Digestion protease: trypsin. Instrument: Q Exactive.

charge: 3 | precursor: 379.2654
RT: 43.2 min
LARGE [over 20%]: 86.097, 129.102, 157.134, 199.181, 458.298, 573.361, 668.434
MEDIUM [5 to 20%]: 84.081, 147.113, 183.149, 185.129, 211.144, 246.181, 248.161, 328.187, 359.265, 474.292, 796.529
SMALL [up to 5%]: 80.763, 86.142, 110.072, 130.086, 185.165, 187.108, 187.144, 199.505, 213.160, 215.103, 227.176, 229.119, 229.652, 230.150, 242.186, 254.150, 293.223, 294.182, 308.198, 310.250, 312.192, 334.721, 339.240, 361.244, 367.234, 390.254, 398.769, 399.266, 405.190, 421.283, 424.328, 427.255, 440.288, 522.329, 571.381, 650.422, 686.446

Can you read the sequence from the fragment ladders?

Since the precursor at m/z 379.2654 has charge 3+, its neutral mass is 1134.774 Da.

Starting from water plus a proton (19.018), the y series reads from the C-terminus:
y1 147.113: +128.095 = K
y2 248.161: +101.048 = T
y3 361.244: +113.083 = L/I
y4 458.298: +97.054 = P
y5 571.381: +113.083 = L/I
y6 668.434: +97.053 = P
y7 796.529: +128.095 = K
Last y -> MH+ (whole peptide): 339.25 = a gap, left open

So far the sequence reads [339.25]KPLPLTK, with masses in place of the unread parts. I and L are not distinguished.

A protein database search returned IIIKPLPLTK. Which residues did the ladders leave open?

III weighs 339.252, for the gap of 339.25.
Whole peptide: calculated 1134.774 Da, measured 1134.774.

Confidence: 99%
Assigned peaks: 147.113 (y_1), 248.161 (y_2), 361.244 (y_3), 458.298 (y_4), 229.652 (y_4++), 571.381 (y_5), 668.434 (y_6), 334.721 (y_6++), 796.529 (y_7), 398.769 (y_7++), 227.176 (b_2), 129.102 (y_1-H2O), 130.086 (y_1-NH3), 230.150 (y_2-H2O), 440.288 (y_4-H2O), 650.422 (y_6-H2O), 390.254 (y_7-NH3++), 199.181 (a_2), 183.149 (PL-CO internal), 211.144 (PL internal), 242.186 (IK internal), 294.182 (PLT-H2O internal), 308.198 (PLP internal), 312.192 (PLT internal), 339.240 (IKP internal), 421.283 (PLPL internal), 522.329 (PLPLT internal), 84.081 (imm K-NH3), 86.097 (imm L/I)
Probable co-eluting peptide: AIVDLVK (2+), giving 185.129 (b_2), 246.181 (y_2), 359.265 (y_3), 474.292 (y_4), 573.361 (y_5), 686.446 (y_6)